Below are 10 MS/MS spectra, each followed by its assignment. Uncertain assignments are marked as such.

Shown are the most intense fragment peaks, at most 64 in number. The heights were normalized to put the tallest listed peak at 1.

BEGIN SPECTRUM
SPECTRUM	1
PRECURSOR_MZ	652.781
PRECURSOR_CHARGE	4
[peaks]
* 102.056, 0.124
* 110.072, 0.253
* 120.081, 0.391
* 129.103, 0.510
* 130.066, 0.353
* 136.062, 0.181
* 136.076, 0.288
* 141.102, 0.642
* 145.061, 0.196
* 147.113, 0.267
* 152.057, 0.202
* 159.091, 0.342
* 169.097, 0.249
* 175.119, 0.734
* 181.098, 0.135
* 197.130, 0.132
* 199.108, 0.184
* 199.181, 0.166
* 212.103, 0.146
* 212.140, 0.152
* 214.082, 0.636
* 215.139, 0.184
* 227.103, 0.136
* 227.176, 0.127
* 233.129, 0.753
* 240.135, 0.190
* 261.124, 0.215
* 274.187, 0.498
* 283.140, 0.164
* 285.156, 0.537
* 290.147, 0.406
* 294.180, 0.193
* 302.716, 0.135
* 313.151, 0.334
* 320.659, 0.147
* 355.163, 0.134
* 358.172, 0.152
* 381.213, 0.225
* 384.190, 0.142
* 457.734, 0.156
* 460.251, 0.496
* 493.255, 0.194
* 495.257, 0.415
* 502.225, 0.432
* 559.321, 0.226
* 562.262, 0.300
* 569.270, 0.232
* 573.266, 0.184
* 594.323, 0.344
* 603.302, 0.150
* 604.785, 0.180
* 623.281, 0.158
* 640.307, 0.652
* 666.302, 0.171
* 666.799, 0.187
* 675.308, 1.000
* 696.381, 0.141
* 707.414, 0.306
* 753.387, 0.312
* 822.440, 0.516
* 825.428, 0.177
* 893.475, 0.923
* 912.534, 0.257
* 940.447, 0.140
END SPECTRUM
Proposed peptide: AAS(+79.97)PRPGSHAAYGSSWSGNNAPDDR
Estimated probability: 80%
Also possible: AASPRPGS(+79.97)HAAYGSSWSGNNAPDDR (5%)
Fragment assignments for the first candidate: 175.119 is y1 | 290.147 is y2 | 502.225 is y4 | 573.266 is y5 | 212.103 is b3-H3PO4 | 233.129 is b5-H3PO4 2+ | 457.734 is b10-H3PO4 2+ | 493.255 is b11-H3PO4 2+ | 603.302 is b13-H3PO4 2+ | 283.140 is internal-NAP | 110.072 is H immonium | 136.076 is Y immonium | 159.091 is W immonium

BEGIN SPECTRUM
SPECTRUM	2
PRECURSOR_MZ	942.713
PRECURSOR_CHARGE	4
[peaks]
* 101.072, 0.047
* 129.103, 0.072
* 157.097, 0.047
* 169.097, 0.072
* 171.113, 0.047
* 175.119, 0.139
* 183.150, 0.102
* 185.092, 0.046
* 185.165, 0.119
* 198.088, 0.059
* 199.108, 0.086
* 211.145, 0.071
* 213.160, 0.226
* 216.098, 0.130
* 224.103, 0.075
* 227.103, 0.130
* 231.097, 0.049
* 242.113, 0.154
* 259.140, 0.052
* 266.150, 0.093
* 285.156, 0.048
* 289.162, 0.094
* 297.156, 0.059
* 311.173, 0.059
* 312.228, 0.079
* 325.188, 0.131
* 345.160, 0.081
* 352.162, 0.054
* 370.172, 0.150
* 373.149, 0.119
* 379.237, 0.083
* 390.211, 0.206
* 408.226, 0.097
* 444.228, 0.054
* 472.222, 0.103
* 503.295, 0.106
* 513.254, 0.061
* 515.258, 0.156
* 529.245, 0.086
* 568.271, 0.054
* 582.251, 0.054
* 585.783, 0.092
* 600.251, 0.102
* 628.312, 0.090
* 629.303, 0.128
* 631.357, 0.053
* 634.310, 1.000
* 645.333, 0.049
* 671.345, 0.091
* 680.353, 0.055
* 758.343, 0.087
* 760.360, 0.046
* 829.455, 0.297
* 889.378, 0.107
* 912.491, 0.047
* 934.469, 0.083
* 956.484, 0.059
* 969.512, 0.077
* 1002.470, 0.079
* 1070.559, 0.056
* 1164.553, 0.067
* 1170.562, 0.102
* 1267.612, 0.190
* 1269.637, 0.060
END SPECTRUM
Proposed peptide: TEPGSQPTPTPAPINTAIPSGMVGVQATGT(+79.97)PTQISQR
Estimated probability: 90%
Molecular formula: C157H260N45O58PS; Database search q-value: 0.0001
Fragment assignments: 175.119 is y1 | 390.211 is y3 | 503.295 is y4 | 631.357 is y5 | 829.455 is y7 | 231.097 is b2 | 1164.553 is b12 | 912.491 is y8-H3PO4 | 969.512 is y9-H3PO4 | 1070.559 is y10-H3PO4 | 582.251 is b6-H2O | 101.072 is Q immonium

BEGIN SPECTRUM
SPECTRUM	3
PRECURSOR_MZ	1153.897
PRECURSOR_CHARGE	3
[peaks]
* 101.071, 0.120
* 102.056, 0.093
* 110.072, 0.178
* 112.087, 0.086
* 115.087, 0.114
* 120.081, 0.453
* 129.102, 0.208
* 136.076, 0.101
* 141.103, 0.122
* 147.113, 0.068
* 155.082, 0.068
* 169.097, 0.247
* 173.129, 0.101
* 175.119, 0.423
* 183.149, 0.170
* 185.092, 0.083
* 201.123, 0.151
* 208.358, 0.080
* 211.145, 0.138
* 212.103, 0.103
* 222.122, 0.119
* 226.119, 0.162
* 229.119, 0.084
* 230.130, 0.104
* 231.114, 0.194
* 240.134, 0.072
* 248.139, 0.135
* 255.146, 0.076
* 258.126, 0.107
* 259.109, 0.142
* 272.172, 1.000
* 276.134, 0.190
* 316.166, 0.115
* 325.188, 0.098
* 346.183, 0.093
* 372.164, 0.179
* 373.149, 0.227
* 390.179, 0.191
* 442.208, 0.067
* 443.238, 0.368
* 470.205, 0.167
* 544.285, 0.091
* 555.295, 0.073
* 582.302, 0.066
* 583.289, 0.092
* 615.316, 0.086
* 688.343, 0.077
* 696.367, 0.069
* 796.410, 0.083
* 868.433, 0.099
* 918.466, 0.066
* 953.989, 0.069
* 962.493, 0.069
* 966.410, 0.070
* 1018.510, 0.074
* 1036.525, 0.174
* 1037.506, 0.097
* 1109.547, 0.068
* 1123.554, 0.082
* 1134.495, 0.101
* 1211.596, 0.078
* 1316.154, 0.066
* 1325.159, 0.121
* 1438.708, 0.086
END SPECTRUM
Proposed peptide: QFNPLIHEFRPGATPFAPAFSPAGPSQASS(+79.97)PR
Estimated probability: 75%
Also possible: QFNPLIHEFRPGATPFAPAFSPAGPS(+79.97)QASSPR (10%); QFNPLIHEFRPGATPFAPAFSPAGPSQAS(+79.97)SPR (5%)
Fragment assignments for the first candidate: 175.119 is y1 | 272.172 is y2 | 966.410 is y9 | 1134.495 is y11 | 276.134 is b2 | 390.179 is b3 | 962.493 is b17 2+ | 255.146 is y2-NH3 | 868.433 is y9-H3PO4 | 1036.525 is y11-H3PO4 | 1123.554 is y12-H3PO4 | 1438.708 is y15-H3PO4 | 1325.159 is y26-H3PO4 2+ | 258.126 is b2-H2O | 259.109 is b2-NH3 | 372.164 is b3-H2O | 373.149 is b3-NH3 | 470.205 is b4-NH3 | 582.302 is b5-H2O | 583.289 is b5-NH3 | 696.367 is b6-NH3 | 1109.547 is b9-NH3 | 796.410 is b14-NH3 2+ | 918.466 is b16-NH3 2+ | 953.989 is b17-NH3 2+ | 1316.154 is b25-NH3 2+ | 101.071 is a1 | 248.139 is a2 | 141.103 is internal-AP-CO | 155.082 is internal-PG | 169.097 is internal-AP | 183.149 is internal-PL-CO | 185.092 is internal-SP | 211.145 is internal-PL | 212.103 is internal-NP | 226.119 is internal-PGA | 240.134 is internal-APA | 316.166 is internal-PFA | 325.188 is internal-NPL | 102.056 is E immonium | 110.072 is H immonium | 112.087 is R-NH3 immonium | 120.081 is F immonium

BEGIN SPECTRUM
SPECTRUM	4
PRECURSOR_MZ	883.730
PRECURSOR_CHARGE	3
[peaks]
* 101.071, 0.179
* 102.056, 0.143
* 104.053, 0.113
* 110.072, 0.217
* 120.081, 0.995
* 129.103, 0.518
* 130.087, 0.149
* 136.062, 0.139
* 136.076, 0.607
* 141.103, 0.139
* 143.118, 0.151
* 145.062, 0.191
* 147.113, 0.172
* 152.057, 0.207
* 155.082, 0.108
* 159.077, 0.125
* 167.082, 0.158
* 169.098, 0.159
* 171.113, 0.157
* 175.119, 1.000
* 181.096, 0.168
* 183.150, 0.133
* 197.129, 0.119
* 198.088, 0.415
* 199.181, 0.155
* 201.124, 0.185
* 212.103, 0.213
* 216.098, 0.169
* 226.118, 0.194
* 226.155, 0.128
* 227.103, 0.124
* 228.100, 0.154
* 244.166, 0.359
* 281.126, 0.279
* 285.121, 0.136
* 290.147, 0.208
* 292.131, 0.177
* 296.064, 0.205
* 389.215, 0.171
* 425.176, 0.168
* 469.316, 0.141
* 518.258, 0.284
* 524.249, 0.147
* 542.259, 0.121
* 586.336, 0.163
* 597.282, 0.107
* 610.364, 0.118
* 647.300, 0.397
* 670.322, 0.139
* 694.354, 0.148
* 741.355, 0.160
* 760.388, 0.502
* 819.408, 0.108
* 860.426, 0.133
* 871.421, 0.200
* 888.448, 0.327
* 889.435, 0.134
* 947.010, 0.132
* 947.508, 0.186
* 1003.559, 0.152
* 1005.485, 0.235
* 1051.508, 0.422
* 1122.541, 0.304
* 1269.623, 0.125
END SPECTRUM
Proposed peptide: S(+79.97)GASSAVPREESAAFAYQLEEVDR
Estimated probability: 45%
Also possible: SGASS(+79.97)AVPREESAAFAYQLEEVDR (30%); SGAS(+79.97)SAVPREESAAFAYQLEEVDR (20%)
Fragment assignments for the first candidate: 175.119 is y1 | 290.147 is y2 | 389.215 is y3 | 518.258 is y4 | 647.300 is y5 | 760.388 is y6 | 888.448 is y7 | 1051.508 is y8 | 1122.541 is y9 | 1269.623 is y10 | 1005.485 is y17 2+ | 296.064 is b3 | 871.421 is y7-NH3 | 741.355 is y13-NH3 2+ | 198.088 is b3-H3PO4 | 285.121 is b4-H3PO4 | 542.259 is b7-H3PO4 | 143.118 is internal-AV-CO | 159.077 is internal-AS | 171.113 is internal-AV | 197.129 is internal-VP | 216.098 is internal-GAS | 292.131 is internal-YQ | 670.322 is internal-PREESA | 101.071 is Q immonium | 102.056 is E immonium | 120.081 is F immonium | 136.076 is Y immonium

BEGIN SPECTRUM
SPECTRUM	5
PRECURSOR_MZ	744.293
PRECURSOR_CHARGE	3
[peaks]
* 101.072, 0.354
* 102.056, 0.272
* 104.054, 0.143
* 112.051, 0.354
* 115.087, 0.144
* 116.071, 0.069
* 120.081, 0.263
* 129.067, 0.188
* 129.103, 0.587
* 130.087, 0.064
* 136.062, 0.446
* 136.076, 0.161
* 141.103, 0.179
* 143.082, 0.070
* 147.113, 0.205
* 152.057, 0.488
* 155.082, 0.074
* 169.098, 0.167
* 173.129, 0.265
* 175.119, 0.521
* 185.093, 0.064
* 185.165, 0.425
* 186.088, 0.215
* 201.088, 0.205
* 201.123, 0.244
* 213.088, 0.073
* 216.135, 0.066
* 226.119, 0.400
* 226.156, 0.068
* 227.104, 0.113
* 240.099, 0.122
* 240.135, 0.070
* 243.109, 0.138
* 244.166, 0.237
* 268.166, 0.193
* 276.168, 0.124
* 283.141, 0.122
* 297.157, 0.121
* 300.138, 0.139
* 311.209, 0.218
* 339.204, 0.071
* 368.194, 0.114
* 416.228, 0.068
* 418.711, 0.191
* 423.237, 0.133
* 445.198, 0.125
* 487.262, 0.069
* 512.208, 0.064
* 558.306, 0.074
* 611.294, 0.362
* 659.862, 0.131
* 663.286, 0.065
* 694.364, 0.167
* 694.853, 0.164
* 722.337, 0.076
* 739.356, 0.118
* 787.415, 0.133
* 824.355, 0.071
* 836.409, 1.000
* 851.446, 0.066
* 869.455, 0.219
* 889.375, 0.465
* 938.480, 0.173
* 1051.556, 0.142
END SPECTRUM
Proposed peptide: MS(+79.97)VSSTS(+79.97)GQGGQQPQGMFTR
Estimated probability: 15%
Also possible: MS(+79.97)VSS(+79.97)TSGQGGQQPQGMFTR (10%); MSVS(+79.97)STS(+79.97)GQGGQQPQGMFTR (10%); MS(+79.97)VS(+79.97)STSGQGGQQPQGMFTR (10%)
Fragment assignments for the first candidate: 175.119 is y1 | 276.168 is y2 | 423.237 is y3 | 611.294 is y5 | 739.356 is y6 | 836.409 is y7 | 418.711 is y7 2+ | 722.337 is y6-NH3 | 300.138 is b3-H3PO4 | 243.109 is internal-GQG | 283.141 is internal-PQG | 101.072 is Q immonium | 104.054 is M immonium | 120.081 is F immonium

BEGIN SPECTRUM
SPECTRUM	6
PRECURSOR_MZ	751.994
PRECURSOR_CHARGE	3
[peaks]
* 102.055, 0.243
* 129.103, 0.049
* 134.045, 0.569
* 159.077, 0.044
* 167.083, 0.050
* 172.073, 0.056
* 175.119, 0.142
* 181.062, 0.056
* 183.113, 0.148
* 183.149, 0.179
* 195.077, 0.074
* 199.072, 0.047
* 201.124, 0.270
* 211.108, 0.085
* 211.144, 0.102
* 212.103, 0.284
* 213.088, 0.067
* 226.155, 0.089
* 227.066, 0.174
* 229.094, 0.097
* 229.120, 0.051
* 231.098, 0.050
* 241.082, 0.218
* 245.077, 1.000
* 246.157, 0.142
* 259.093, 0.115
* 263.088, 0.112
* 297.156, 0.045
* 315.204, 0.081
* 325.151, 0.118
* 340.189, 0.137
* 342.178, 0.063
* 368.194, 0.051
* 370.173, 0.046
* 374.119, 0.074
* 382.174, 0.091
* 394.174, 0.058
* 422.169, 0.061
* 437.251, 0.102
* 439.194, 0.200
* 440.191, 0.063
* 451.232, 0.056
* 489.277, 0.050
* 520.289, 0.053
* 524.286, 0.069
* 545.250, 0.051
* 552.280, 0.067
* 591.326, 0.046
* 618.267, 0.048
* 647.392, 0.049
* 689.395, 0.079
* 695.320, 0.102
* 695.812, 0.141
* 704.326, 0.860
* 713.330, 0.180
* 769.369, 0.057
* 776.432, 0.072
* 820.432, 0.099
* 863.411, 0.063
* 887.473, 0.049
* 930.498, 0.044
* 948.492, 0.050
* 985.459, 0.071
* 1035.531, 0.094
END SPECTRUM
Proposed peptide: EVNGGLAS(+79.97)GVAT(+79.97)PKPNPLEED
Estimated probability: 60%
Fragment assignments: 134.045 is y1 | 263.088 is y2 | 695.320 is y12 2+ | 229.120 is b2 | 245.077 is y2-H2O | 374.119 is y3-H2O | 211.108 is b2-H2O | 325.151 is b3-H2O | 382.174 is b4-H2O | 439.194 is b5-H2O | 552.280 is b6-H2O | 102.055 is a1 | 201.124 is a2 | 229.094 is internal-NGG | 340.189 is internal-PLE | 342.178 is internal-NGGL | 437.251 is internal-PKPN | 647.392 is internal-PKPNPL

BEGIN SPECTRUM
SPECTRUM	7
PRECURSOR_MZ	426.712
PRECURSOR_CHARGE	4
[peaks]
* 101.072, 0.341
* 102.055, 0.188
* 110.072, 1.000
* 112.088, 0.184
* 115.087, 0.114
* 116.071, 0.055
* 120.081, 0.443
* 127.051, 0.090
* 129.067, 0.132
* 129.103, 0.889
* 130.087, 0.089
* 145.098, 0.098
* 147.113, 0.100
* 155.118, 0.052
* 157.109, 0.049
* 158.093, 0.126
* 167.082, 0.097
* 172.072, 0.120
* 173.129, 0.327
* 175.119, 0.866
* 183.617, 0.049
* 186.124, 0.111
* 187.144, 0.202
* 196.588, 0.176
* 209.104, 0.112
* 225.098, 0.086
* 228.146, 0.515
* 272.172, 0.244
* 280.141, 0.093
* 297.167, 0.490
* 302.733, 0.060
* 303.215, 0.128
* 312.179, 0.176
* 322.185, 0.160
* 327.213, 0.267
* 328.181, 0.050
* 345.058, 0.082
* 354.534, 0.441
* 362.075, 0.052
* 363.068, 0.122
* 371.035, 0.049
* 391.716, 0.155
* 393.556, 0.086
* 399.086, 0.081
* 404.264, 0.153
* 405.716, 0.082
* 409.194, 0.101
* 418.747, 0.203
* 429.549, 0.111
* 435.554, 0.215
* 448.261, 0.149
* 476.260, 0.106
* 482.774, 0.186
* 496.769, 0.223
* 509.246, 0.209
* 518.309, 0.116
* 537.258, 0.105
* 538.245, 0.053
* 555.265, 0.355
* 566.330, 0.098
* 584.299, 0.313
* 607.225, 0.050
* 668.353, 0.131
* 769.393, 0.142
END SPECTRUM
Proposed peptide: RAS(+79.97)PDKSITLENHR
Estimated probability: 98%
Molecular formula: C67H115N24O26P
Fragment assignments: 175.119 is y1 | 312.179 is y2 | 555.265 is y4 | 668.353 is y5 | 769.393 is y6 | 228.146 is b2 | 607.225 is b5 | 157.109 is y1-H2O | 158.093 is y1-NH3 | 409.194 is y3-NH3 | 537.258 is y4-H2O | 476.260 is y8-H2O 2+ | 297.167 is b3-H3PO4 | 509.246 is b5-H3PO4 | 102.055 is E immonium | 110.072 is H immonium | 112.088 is R-NH3 immonium

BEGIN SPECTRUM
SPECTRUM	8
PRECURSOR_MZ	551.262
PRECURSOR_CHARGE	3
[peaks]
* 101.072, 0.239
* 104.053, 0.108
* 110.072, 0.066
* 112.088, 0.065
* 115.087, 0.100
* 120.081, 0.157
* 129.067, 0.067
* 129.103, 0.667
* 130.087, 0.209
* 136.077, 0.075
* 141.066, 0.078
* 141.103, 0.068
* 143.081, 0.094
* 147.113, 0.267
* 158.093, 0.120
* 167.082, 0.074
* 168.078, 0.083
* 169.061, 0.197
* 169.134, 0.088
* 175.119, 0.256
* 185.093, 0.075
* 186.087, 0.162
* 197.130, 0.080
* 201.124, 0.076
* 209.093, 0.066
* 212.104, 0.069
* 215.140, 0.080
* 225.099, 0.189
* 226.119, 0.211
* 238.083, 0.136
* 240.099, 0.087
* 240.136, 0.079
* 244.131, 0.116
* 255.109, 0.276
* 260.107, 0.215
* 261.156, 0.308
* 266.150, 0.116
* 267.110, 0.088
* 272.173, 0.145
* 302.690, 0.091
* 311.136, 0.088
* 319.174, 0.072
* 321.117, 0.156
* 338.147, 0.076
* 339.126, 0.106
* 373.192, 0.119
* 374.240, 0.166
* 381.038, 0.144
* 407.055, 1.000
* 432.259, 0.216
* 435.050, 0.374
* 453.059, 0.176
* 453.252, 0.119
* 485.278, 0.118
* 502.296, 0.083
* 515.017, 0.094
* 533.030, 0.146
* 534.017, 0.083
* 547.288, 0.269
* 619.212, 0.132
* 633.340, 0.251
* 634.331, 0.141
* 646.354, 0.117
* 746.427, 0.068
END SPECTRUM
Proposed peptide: SPSS(+79.97)PTIQQVDLSGR
Estimated probability: 40%
Also possible: S(+79.97)PSSPTIQQVDLSGR (25%); SPS(+79.97)SPTIQQVDLSGR (15%); SPSSPT(+79.97)IQQVDLSGR (10%)
Fragment assignments for the first candidate: 175.119 is y1 | 319.174 is y3 | 432.259 is y4 | 547.288 is y5 | 646.354 is y6 | 185.093 is b2 | 158.093 is y1-NH3 | 167.082 is b2-H2O | 619.212 is b6-H2O | 244.131 is a3 | 101.072 is Q immonium | 112.088 is R-NH3 immonium

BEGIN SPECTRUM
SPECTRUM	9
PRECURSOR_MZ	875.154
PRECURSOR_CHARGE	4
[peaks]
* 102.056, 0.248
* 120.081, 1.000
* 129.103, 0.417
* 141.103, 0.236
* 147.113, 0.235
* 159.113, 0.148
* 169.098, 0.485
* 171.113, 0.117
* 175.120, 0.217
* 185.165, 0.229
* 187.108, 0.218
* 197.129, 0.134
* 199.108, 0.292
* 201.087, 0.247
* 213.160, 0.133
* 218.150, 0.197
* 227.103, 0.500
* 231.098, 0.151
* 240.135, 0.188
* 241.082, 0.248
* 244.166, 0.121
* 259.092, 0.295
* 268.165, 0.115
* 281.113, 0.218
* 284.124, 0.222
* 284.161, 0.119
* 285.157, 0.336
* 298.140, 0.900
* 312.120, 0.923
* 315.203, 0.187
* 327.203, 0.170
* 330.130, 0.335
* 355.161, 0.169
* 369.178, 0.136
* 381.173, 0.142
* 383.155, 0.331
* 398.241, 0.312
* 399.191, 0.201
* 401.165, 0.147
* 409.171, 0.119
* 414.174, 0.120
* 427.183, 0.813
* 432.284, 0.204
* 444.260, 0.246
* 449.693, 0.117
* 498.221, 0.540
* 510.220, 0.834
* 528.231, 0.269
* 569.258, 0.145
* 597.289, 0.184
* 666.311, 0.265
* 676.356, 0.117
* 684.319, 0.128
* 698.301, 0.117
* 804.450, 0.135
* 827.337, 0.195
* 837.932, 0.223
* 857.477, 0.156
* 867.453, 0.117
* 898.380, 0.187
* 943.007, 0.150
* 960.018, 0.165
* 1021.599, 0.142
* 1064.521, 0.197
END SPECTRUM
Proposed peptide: EEAAPAEEAVS(+79.97)VAPEAETTSEAETTLKEDTLAK
Estimated probability: 40%
Also possible: EEAAPAEEAVSVAPEAETTS(+79.97)EAETTLKEDTLAK (15%); EEAAPAEEAVSVAPEAET(+79.97)TSEAETTLKEDTLAK (15%); EEAAPAEEAVSVAPEAETT(+79.97)SEAETTLKEDTLAK (10%)
Fragment assignments for the first candidate: 147.113 is y1 | 218.150 is y2 | 432.284 is y4 | 676.356 is y6 | 804.450 is y7 | 259.092 is b2 | 330.130 is b3 | 401.165 is b4 | 498.221 is b5 | 569.258 is b6 | 698.301 is b7 | 827.337 is b8 | 898.380 is b9 | 129.103 is y1-H2O | 241.082 is b2-H2O | 312.120 is b3-H2O | 383.155 is b4-H2O | 102.056 is a1 | 231.098 is a2 | 240.135 is internal-AAP | 268.165 is internal-VAP | 298.140 is internal-PAE | 369.178 is internal-EAAP | 427.183 is internal-PAEE | 528.231 is internal-PEAET | 597.289 is internal-PAEEAV

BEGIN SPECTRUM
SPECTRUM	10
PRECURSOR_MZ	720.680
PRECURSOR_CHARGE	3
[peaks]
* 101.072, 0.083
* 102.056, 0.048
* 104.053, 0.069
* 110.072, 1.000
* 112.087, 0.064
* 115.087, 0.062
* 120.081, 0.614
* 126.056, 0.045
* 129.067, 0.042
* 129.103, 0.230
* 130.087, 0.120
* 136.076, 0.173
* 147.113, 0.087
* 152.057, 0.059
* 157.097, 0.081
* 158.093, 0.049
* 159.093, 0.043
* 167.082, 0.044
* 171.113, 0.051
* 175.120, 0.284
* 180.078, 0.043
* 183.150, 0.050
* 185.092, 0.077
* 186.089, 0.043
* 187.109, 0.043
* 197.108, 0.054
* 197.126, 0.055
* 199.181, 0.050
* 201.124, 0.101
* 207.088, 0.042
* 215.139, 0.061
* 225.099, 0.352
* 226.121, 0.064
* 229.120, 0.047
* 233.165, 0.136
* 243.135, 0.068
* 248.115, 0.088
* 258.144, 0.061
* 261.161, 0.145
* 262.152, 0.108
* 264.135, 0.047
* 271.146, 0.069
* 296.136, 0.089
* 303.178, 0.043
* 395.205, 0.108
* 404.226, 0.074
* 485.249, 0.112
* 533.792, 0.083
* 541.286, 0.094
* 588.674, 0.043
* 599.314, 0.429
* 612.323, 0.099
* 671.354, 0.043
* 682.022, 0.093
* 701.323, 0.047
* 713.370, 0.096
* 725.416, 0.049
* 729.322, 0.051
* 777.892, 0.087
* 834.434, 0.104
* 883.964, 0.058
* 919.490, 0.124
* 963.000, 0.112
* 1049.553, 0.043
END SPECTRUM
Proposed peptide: HSAVLEIDMPQLSRPGS(+79.97)SR
Estimated probability: 60%
Also possible: HSAVLEIDMPQLS(+79.97)RPGSSR (25%); HSAVLEIDMPQLSRPGSS(+79.97)R (10%)
Fragment assignments for the first candidate: 175.120 is y1 | 262.152 is y2 | 225.099 is b2 | 296.136 is b3 | 395.205 is b4 | 158.093 is y1-NH3 | 485.249 is y5-H3PO4 | 533.792 is y10-H3PO4 2+ | 599.314 is y11-H3PO4 2+ | 713.370 is y13-H3PO4 2+ | 777.892 is y14-H3PO4 2+ | 834.434 is y15-H3PO4 2+ | 883.964 is y16-H3PO4 2+ | 919.490 is y17-H3PO4 2+ | 963.000 is y18-H3PO4 2+ | 207.088 is b2-H2O | 171.113 is internal-AV | 201.124 is internal-LS | 215.139 is internal-LE-CO | 226.121 is internal-PQ | 229.120 is internal-ID | 243.135 is internal-LE | 258.144 is internal-SAV | 101.072 is Q immonium | 102.056 is E immonium | 104.053 is M immonium | 110.072 is H immonium | 112.087 is R-NH3 immonium

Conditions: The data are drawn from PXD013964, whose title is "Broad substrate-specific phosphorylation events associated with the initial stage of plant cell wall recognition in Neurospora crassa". The sample was sourced from Neurospora crassa. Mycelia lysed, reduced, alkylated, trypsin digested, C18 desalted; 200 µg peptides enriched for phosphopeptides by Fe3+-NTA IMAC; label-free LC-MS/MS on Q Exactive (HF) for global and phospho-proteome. Digested with trypsin.